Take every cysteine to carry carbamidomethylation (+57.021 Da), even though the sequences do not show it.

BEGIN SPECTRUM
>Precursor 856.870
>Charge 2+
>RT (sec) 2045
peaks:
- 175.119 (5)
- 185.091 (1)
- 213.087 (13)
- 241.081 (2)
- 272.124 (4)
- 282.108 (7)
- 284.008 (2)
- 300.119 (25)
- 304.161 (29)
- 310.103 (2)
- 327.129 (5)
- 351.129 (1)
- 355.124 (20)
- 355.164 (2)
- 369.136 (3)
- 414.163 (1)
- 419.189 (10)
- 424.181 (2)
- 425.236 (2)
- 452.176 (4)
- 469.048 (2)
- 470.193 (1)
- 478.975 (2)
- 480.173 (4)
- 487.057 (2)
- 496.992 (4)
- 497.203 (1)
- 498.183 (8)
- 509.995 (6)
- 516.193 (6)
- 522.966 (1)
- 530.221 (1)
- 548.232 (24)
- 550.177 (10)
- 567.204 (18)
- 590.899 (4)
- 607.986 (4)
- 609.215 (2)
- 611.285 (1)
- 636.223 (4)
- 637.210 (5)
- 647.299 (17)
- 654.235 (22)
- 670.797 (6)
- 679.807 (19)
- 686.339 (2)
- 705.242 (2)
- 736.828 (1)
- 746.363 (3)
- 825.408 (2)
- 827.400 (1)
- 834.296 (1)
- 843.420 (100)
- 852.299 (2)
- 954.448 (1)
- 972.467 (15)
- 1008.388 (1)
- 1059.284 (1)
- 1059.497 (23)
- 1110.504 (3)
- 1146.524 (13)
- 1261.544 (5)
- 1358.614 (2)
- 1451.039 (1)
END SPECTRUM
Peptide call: [-17.0265]-QENPDSSEPVVEDER
Conf.: 99%
Mods: cyclisation to pyroglutamate on the N-terminus; Formula: C69H105N19O32; Monoisotopic mass: 1711.7173 Da; Intensity explained: 86%; Bonds covered: 13 of 14; Protein's organism: Homo sapiens; Observed mass: 1711.725 Da
What each peak is: 175.119 is y(1) +R, 304.161 is y(2) +E, 419.189 is y(3) +D, 548.232 is y(4) +E, 647.299 is y(5) +V, 746.363 is y(6) +V, 843.420 is y(7) +P, 972.467 is y(8) +E, 1059.497 is y(9) +S, 1146.524 is y(10) +S, 1261.544 is y(11) +D, 1358.614 is y(12) +P, 679.807 is y(12)++, 736.828 is y(13)++ +N, 241.081 is b(2) +[-17.0265]-QE, 355.124 is b(3) +N, 452.176 is b(4) +P, 567.204 is b(5) +D, 654.235 is b(6) +S, 530.221 is y(4)-H2O, 825.408 is y(7)-H2O, 954.448 is y(8)-H2O, 670.797 is y(12)-H2O++, 550.177 is b(5)-NH3, 636.223 is b(6)-H2O, 637.210 is b(6)-NH3, 852.299 is b(8)-H2O, 213.087 is a(2), 327.129 is a(3), 424.181 is a(4), 282.108 is int PDS-H2O, 300.119 is int PDS, 414.163 is int NPDS, 425.236 is int EPVV, 516.193 is int PDSSE

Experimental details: In terms of species, the sample is from Homo sapiens. MS/MS fragmentation: HCD.